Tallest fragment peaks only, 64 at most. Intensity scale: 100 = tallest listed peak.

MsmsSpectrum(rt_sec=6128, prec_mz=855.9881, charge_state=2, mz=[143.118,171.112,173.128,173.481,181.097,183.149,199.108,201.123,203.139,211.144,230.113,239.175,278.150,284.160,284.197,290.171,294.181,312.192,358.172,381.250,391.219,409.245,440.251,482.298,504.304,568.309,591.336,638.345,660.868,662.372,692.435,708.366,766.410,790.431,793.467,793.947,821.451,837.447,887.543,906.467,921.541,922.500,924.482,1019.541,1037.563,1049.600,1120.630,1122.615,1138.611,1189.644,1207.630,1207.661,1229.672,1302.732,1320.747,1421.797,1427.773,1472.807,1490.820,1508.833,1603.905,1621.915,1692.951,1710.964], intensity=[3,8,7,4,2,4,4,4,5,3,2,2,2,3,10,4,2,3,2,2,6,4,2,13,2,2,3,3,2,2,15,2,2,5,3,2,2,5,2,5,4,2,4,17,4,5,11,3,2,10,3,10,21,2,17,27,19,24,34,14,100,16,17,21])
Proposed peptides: {"GLLPTPITQQASLTSLA": 0.99}
Modifications: none
Monoisotopic mass: 1709.9564 Da
Precursor mass error: +3.1 ppm
Matched intensity: 81%
Bond coverage: 13 of 16
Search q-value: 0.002
Protein match: Protein PRRC1 (PRRC1, Q96M27)
Precursor neutral mass: 1709.962 Da
Stretches of unproven order: G1-L2, P6-I7, T8-Q9
Fragment ions:
1603.905,b16-H2O
1490.820,b15-H2O
1421.797,b14
1229.672,y12
1710.964,prec
1427.773,y14
1320.747,b13
1019.541,y10
1621.915,b16
692.435,b7
1508.833,b15
482.298,b5
1120.630,b11
284.197,b3
1207.661,b12
171.112,b2
173.128,SL-CO internal
391.219,y4
1049.600,b10
203.139,y2
790.431,y8
290.171,y3
201.123,SL internal
199.108,PT internal
921.541,b9
183.149,LP-CO internal
409.245,LPTP internal
143.118,a2
591.336,y6
312.192,LPT internal
211.144,LP internal
440.251,PITQ internal
568.309,PITQQ internal
294.181,LPT-H2O internal
230.113,TQ internal
1302.732,b13-H2O
181.097,PT-H2O internal
504.304,y5
381.250,b4
662.372,y7
358.172,TQQ internal

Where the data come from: The specimen is from Homo sapiens. Sample details: run type: fraction series; strain: SK-N-MC expressing HLA-A*02:01; material: cells; health: Ewing sarcoma; treatment: untreated; extract: HLA class I peptides (bb7.2 immunoprecipitation); fraction: 2. Enzyme field: none; sample not digested. Measured on Orbitrap Fusion.